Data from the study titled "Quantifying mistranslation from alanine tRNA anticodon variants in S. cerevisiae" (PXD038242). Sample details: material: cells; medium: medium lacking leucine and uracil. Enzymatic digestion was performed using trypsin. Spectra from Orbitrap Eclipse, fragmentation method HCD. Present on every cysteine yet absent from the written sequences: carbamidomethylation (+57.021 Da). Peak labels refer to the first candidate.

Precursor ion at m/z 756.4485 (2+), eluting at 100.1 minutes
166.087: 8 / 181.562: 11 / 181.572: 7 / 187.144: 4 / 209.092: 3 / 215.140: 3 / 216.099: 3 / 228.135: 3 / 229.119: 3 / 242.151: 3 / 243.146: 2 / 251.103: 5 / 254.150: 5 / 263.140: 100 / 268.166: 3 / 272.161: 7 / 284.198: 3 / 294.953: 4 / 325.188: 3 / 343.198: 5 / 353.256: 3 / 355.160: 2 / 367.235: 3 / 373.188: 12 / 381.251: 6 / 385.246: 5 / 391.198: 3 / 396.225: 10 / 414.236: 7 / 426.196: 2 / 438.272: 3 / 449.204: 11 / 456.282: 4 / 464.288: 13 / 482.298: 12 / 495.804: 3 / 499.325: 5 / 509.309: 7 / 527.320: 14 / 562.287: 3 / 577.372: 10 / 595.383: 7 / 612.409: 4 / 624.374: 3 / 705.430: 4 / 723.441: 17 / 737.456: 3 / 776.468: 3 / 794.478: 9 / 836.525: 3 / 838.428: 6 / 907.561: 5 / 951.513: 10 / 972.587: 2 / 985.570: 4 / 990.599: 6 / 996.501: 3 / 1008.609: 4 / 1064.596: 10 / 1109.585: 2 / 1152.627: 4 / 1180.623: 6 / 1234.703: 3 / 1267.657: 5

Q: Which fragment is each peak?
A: y1 = 166.087, y2 = 263.140, y3 = 391.198, y9 = 985.570, b4 = 414.236, b5 = 527.320, b6 = 624.374, b7 = 737.456, b8 = 794.478, b9 = 907.561, b10 = 1008.609, y3-H2O = 373.188, b4-H2O = 396.225, b5-H2O = 509.309, b8-H2O = 776.468, b10-H2O = 990.599, b10-H2O 2+ = 495.804, a5 = 499.325, internal LT-CO = 187.144, internal LT = 215.140, internal IQ = 242.151, internal TK[+42.0106]-H2O = 254.150, internal PLG = 268.166, internal TK[+42.0106] = 272.161, internal K[+42.0106]L = 284.198, internal ATK[+42.0106]-H2O = 325.188, internal ATK[+42.0106] = 343.198, internal TK[+42.0106]L-H2O = 367.235, internal K[+42.0106]LP = 381.251, internal TK[+42.0106]L = 385.246, internal ATK[+42.0106]L = 456.282, internal TK[+42.0106]LP = 482.298, internal PLGLTI = 595.383

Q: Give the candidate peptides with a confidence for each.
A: AATK[+42.0106]LPLGLTIQPF
Match confidence: 98%

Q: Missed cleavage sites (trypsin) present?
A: No missed sites.

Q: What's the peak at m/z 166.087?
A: The signal at m/z 166.087 is annotated y1: the last residue (F), charge 1+.

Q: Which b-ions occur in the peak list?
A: b4, b5, b6, b7, b8, b9 and b10.